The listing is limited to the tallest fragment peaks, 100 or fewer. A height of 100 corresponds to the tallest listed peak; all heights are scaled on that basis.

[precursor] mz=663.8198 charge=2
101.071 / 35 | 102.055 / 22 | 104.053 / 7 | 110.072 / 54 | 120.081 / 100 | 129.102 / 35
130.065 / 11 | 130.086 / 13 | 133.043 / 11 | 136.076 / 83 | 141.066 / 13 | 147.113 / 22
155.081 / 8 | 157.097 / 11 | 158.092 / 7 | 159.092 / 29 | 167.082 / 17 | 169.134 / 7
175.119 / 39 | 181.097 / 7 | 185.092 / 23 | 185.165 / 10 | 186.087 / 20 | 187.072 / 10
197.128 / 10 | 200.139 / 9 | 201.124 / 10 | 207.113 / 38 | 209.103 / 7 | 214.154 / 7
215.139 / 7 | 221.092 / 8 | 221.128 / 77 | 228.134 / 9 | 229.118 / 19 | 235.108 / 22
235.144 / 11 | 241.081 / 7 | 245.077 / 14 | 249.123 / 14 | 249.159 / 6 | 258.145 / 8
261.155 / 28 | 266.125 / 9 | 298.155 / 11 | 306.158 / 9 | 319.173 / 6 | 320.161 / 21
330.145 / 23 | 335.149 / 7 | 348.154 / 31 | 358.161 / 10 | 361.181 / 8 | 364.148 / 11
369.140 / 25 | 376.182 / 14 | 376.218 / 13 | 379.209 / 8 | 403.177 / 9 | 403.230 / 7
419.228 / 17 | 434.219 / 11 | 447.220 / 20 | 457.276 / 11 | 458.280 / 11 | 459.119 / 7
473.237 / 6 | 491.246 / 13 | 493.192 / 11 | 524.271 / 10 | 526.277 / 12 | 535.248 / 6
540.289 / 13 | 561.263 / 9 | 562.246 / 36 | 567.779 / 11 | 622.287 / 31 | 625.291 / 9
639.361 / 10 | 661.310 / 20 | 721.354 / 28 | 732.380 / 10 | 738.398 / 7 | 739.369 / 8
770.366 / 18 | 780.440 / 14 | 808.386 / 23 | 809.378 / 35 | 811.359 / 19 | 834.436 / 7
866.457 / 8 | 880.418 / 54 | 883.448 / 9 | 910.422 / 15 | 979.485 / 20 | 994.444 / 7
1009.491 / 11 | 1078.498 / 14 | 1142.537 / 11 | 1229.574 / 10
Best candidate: TFDEIVMDTQK
How sure: strong, 90%
Modifications: none; Formula: C57H91N13O21S; Precursor error: +5.8 ppm; Intensity explained: 28%; Bonds covered: 8 of 10; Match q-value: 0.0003; From protein: Protein disulfide-isomerase A4 (PDIA4, E6ZII6); Residues: 532-542; Protein's organism: Dicentrarchus labrax; Order not shown by the fragments: T1-F2, T9-Q10
Annotation:
immonium Q	101.071
immonium E	102.055
immonium M	104.053
immonium F	120.081
y1-H2O	129.102
y1-NH3	130.086
y1	147.113
a2	221.128
b2	249.123
y2-NH3	258.145
int(DEI)	358.161
y6++	361.181
b3	364.148
y3	376.218
y4-H2O	473.237
y4	491.246
b4	493.192
y5	622.287
y6	721.354
y7	834.436
y9	1078.498

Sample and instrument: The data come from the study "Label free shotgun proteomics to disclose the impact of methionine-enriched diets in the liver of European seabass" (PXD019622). The sample was sourced from Dicentrarchus labrax. The sample: material: liver; time: 85 days of feeding. Protein digestion was performed with trypsin. Instrument used: Q Exactive.